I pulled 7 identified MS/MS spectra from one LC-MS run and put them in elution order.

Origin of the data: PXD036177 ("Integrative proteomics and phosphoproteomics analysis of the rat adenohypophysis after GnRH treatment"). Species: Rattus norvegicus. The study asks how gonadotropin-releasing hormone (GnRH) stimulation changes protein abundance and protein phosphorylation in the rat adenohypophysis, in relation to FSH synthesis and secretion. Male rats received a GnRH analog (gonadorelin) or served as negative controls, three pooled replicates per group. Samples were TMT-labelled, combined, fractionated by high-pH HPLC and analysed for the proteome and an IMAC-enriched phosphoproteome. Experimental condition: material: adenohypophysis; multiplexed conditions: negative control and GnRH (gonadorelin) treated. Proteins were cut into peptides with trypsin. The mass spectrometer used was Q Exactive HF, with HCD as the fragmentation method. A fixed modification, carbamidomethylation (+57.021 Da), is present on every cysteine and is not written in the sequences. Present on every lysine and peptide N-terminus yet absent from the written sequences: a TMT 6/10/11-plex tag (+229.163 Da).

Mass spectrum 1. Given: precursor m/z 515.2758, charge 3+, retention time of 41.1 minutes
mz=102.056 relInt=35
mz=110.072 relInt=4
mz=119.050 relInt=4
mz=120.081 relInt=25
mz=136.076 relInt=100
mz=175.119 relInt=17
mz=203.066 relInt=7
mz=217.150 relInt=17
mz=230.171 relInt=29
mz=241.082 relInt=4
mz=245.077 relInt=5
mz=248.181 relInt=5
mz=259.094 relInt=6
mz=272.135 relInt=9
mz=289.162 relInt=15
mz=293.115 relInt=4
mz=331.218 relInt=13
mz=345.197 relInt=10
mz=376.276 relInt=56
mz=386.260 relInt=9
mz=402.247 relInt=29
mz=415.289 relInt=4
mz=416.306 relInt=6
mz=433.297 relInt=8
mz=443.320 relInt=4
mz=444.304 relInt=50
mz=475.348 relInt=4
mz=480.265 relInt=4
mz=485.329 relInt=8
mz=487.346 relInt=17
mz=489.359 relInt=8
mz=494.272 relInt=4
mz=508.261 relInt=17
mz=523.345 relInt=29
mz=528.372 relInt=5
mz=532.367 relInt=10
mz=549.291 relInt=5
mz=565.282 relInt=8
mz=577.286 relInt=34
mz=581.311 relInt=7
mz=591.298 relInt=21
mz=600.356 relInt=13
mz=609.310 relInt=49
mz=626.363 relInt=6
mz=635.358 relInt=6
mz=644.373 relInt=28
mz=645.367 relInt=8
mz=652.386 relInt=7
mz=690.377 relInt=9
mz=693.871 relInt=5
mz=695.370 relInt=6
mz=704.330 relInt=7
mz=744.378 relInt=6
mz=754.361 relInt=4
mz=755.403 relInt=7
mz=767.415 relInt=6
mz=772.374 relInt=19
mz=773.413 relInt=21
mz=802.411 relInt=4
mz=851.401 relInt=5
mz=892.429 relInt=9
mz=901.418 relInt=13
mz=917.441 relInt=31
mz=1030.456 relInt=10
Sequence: ALSEM(+15.99)DEFK (confidence 90%)
What each peak is:
| m/z | ion |
|---|---|
| 376.276 | y1 |
| 523.345 | y2 |
| 652.386 | y3 |
| 767.415 | y4 |
| 892.429 | b6 |
| 635.358 | y3-NH3 |
| 102.056 | imm. E |
| 120.081 | imm. F |
| 230.171 | cleaved tag |
Apparently also in the isolation window: DYTYEELLNR, 3+, precursor 515.60. Ions: y1 175.119, y2 289.162, y3 402.247, b2 508.261, b3 609.310, y5 644.373, b4 772.374, y6 773.413, b5 901.418, b6 1030.456

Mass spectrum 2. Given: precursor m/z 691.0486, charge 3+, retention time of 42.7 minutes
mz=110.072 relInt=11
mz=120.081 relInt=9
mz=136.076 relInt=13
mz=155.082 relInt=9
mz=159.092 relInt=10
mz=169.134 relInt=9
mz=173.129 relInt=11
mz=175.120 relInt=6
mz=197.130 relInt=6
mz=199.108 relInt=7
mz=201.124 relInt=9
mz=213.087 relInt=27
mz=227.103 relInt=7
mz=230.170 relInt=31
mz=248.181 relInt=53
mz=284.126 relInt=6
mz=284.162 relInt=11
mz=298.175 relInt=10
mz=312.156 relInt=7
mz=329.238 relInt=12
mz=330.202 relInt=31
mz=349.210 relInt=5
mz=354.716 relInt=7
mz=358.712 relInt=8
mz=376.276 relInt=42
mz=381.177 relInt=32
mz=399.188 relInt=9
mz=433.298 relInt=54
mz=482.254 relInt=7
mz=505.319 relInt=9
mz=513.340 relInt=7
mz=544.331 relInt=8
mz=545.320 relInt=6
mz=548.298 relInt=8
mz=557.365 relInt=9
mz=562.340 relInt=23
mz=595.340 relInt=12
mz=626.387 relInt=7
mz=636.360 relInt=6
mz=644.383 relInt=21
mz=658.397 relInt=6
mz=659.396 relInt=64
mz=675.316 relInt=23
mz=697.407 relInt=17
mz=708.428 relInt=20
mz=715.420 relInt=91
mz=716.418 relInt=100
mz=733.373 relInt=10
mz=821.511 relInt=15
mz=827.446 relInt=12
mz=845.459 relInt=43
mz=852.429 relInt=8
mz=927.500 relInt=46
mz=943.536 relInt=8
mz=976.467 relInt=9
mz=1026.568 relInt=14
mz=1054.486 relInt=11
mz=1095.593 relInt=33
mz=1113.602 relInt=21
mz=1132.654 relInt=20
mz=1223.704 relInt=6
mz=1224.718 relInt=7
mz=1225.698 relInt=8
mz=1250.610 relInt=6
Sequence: VEVSAPDVSIEGPEGK (confidence 99%)
What each peak is:
| m/z | ion |
|---|---|
| 376.276 | y1 |
| 433.298 | y2 |
| 562.340 | y3 |
| 659.396 | y4 |
| 330.202 | y4++ |
| 716.418 | y5 |
| 358.712 | y5++ |
| 845.459 | y6 |
| 329.238 | b1 |
| 644.383 | b4 |
| 715.420 | b5 |
| 927.500 | b7 |
| 1026.568 | b8 |
| 1113.602 | b9 |
| 544.331 | y3-H2O |
| 545.320 | y3-NH3 |
| 827.446 | y6-H2O |
| 697.407 | b5-H2O |
| 1095.593 | b9-H2O |
| 155.082 | internal-GP |
| 173.129 | internal-SI-CO |
| 199.108 | internal-PE-CO |
| 201.124 | internal-SI |
| 213.087 | internal-PD |
| 227.103 | internal-PE |
| 284.126 | internal-APD |
| 312.156 | internal-PDV |
| 399.188 | internal-PDVS |
| 230.170 | cleaved tag |

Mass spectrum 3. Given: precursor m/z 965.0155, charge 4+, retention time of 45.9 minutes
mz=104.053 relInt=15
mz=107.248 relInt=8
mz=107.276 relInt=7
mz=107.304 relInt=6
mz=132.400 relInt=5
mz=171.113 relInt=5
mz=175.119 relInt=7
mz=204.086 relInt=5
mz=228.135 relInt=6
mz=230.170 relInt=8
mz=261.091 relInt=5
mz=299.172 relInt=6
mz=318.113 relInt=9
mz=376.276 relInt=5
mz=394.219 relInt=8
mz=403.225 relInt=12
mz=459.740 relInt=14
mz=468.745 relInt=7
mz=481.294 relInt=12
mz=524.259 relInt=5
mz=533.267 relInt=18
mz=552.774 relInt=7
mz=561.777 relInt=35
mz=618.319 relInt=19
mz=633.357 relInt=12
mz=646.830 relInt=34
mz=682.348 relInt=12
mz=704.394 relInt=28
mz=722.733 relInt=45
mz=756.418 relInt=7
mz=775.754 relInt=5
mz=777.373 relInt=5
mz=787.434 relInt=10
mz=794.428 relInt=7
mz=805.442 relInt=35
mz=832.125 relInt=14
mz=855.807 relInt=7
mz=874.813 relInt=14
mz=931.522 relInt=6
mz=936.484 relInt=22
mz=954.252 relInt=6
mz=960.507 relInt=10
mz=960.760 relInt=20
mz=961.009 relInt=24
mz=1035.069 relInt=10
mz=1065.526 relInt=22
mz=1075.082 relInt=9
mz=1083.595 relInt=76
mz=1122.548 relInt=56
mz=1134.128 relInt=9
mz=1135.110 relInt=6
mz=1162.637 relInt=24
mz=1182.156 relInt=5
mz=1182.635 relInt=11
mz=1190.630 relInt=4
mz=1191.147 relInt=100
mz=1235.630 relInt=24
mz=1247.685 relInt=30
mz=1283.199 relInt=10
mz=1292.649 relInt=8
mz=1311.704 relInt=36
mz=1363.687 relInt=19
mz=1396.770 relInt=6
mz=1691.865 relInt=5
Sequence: FGQAATMEGIGAIGGTPPAFNRPAPGAEFAPNKR (confidence 90%)
What each peak is:
| m/z | ion |
|---|---|
| 175.119 | y1 |
| 481.294 | y6++ |
| 1035.069 | y17++ |
| 1083.595 | y18++ |
| 722.733 | y18+++ |
| 1134.128 | y19++ |
| 756.418 | y19+++ |
| 1162.637 | y20++ |
| 1191.147 | y21++ |
| 794.428 | y21+++ |
| 1247.685 | y22++ |
| 832.125 | y22+++ |
| 1283.199 | y23++ |
| 855.807 | y23+++ |
| 1311.704 | y24++ |
| 874.813 | y24+++ |
| 1396.770 | y26++ |
| 931.522 | y26+++ |
| 633.357 | b4 |
| 704.394 | b5 |
| 805.442 | b6 |
| 936.484 | b7 |
| 1065.526 | b8 |
| 1122.548 | b9 |
| 1235.630 | b10 |
| 1292.649 | b11 |
| 1363.687 | b12 |
| 1691.865 | b16 |
| 1075.082 | y18-NH3++ |
| 1182.635 | y21-NH3++ |
| 787.434 | b6-H2O |
| 960.507 | parent-H2O++++ |
| 960.760 | parent-NH3++++ |
| 171.113 | internal-GI |
| 228.135 | internal-GIG |
| 261.091 | internal-ME |
| 299.172 | internal-GIGA |
| 318.113 | internal-MEG |
| 104.053 | imm. M |
| 230.170 | cleaved tag |
| 961.009 | parent-NH3++++ 13C |

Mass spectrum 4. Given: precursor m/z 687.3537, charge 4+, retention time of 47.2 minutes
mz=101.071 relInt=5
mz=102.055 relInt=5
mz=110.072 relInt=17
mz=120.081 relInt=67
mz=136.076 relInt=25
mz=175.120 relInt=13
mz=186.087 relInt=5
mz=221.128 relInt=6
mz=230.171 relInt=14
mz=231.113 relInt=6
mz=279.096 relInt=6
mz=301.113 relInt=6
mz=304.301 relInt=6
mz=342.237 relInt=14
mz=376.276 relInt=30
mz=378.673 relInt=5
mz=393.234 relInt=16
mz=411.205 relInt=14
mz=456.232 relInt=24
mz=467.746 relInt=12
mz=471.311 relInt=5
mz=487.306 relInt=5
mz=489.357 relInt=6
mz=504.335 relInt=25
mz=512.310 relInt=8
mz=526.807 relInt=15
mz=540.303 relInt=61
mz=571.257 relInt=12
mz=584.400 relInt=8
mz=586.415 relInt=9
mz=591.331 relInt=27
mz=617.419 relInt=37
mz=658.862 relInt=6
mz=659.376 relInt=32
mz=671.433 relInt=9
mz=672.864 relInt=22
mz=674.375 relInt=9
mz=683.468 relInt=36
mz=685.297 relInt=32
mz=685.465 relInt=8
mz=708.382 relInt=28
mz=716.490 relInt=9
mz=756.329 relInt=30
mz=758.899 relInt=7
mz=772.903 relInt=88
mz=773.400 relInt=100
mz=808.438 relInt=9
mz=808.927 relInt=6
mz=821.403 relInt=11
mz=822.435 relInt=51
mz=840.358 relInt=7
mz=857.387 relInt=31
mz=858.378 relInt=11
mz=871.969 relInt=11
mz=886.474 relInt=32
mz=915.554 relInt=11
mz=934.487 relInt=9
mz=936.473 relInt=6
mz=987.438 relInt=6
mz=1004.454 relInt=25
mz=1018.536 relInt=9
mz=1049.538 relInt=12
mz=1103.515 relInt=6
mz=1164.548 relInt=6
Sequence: ALGISPFHEYAEVVFTANDSGHR (confidence 99%)
What each peak is:
| m/z | ion |
|---|---|
| 175.120 | y1 |
| 456.232 | y4 |
| 571.257 | y5 |
| 685.297 | y6 |
| 756.329 | y7 |
| 378.673 | y7++ |
| 857.387 | y8 |
| 1004.454 | y9 |
| 1103.515 | y10 |
| 471.311 | b3 |
| 584.400 | b4 |
| 671.433 | b5 |
| 915.554 | b7 |
| 526.807 | b8++ |
| 591.331 | b9++ |
| 672.864 | b10++ |
| 708.382 | b11++ |
| 772.903 | b12++ |
| 822.435 | b13++ |
| 871.969 | b14++ |
| 840.358 | y8-NH3 |
| 987.438 | y9-NH3 |
| 186.087 | internal-AN |
| 301.113 | internal-AND |
| 102.055 | imm. E |
| 110.072 | imm. H |
| 120.081 | imm. F |
| 136.076 | imm. Y |
| 230.171 | cleaved tag |
| 773.400 | b12++ 13C |

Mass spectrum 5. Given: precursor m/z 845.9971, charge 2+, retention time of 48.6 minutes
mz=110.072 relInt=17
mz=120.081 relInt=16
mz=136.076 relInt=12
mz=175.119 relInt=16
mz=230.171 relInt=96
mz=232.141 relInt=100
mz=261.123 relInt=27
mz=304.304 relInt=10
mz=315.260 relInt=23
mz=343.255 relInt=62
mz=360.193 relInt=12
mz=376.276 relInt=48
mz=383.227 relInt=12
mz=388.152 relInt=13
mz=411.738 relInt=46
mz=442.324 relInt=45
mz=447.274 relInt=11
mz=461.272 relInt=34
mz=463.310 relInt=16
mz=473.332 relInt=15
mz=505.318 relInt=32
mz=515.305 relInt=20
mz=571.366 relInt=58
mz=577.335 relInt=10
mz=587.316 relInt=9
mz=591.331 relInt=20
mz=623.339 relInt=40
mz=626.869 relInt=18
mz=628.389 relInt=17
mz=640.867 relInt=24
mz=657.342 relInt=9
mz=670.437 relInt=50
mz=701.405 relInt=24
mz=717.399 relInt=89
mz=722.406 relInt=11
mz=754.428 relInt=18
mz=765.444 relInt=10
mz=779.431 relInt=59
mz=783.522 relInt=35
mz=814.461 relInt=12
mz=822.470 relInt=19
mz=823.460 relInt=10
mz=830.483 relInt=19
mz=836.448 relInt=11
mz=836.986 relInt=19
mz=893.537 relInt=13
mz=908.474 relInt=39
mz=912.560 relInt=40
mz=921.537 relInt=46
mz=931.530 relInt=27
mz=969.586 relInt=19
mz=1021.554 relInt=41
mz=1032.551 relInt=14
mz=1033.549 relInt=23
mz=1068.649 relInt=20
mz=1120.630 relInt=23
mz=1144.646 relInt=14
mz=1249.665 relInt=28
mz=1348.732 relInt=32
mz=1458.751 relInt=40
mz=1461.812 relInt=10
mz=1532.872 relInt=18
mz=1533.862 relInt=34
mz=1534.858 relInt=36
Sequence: LVEVLEGVCSK (confidence 99%)
What each peak is:
| m/z | ion |
|---|---|
| 376.276 | y1 |
| 463.310 | y2 |
| 623.339 | y3 |
| 722.406 | y4 |
| 779.431 | y5 |
| 908.474 | y6 |
| 1021.554 | y7 |
| 1120.630 | y8 |
| 1249.665 | y9 |
| 1348.732 | y10 |
| 343.255 | b1 |
| 442.324 | b2 |
| 571.366 | b3 |
| 670.437 | b4 |
| 783.522 | b5 |
| 912.560 | b6 |
| 969.586 | b7 |
| 1068.649 | b8 |
| 315.260 | a1 |
| 836.986 | parent-H2O++ |
| 230.171 | cleaved tag |
Apparently also in the isolation window: GIDIHGVPYVINVTLPDEK, 3+, precursor 846.49. Ions: y2 505.318, b3 515.305, b4 628.389, y4 717.399, b5 765.444, b6 822.470, y5 830.483, b7 921.537, y6 931.530, y8 1144.646

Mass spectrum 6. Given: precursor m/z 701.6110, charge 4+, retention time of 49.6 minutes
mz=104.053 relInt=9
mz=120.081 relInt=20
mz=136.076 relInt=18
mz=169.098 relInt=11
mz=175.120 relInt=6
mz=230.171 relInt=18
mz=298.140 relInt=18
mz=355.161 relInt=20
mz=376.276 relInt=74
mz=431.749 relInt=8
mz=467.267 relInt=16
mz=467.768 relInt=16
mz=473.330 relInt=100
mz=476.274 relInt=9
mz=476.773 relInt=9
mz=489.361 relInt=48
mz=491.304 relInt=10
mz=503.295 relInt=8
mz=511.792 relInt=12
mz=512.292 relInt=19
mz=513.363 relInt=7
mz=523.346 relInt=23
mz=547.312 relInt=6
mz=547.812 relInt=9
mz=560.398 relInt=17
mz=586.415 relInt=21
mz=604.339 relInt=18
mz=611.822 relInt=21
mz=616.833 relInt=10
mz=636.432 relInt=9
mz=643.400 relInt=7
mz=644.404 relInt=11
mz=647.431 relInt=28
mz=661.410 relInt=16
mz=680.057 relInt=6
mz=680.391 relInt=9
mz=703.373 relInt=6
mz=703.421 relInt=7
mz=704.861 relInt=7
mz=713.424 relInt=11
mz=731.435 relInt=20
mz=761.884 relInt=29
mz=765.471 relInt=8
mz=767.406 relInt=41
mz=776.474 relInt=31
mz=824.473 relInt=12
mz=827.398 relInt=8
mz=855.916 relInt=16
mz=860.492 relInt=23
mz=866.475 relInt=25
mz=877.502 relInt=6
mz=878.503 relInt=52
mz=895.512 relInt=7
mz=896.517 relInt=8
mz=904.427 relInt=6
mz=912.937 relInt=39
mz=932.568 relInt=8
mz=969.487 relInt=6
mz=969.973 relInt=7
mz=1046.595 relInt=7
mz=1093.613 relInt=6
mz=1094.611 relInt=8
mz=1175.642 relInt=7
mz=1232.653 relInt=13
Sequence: EFKDEDWNMGNIVYTLTNR (confidence 99%)
What each peak is:
| m/z | ion |
|---|---|
| 175.120 | y1 |
| 503.295 | y4 |
| 604.339 | y5 |
| 767.406 | y6 |
| 866.475 | y7 |
| 611.822 | b6++ |
| 704.861 | b7++ |
| 761.884 | b8++ |
| 827.398 | b9++ |
| 855.916 | b10++ |
| 912.937 | b11++ |
| 969.487 | b12++ |
| 904.427 | b11-NH3++ |
| 104.053 | imm. M |
| 120.081 | imm. F |
| 136.076 | imm. Y |
| 230.171 | cleaved tag |

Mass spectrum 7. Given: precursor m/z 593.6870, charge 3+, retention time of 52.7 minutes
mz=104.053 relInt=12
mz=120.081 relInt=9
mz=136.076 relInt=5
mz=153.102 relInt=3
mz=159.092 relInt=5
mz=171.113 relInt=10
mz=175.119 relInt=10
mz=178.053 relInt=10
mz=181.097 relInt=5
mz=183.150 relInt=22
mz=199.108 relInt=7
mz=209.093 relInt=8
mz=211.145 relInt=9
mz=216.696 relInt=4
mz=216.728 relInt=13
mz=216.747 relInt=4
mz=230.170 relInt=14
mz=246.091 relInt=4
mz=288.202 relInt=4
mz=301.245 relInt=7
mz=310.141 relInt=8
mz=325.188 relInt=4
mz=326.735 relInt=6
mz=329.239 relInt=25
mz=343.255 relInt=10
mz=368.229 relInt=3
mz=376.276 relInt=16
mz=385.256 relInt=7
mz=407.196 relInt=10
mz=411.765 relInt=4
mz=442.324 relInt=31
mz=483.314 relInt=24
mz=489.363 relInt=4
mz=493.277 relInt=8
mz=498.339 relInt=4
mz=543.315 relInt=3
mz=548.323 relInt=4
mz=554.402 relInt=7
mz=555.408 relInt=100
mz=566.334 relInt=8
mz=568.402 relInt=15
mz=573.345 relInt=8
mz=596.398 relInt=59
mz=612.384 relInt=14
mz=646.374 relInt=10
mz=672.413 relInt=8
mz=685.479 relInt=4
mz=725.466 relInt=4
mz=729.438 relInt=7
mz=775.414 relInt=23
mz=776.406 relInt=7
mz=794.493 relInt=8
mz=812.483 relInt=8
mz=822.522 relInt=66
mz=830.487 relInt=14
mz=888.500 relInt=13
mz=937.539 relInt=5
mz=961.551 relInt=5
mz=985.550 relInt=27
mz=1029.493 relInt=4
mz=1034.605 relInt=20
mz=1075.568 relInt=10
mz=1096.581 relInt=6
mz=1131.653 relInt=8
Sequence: VPGLPTPIENMILR (confidence 99%)
What each peak is:
| m/z | ion |
|---|---|
| 175.119 | y1 |
| 288.202 | y2 |
| 646.374 | y5 |
| 775.414 | y6 |
| 888.500 | y7 |
| 985.550 | y8 |
| 493.277 | y8++ |
| 329.239 | b1 |
| 483.314 | b3 |
| 596.398 | b4 |
| 794.493 | b6 |
| 301.245 | a1 |
| 568.402 | a4 |
| 104.053 | imm. M |
| 230.170 | cleaved tag |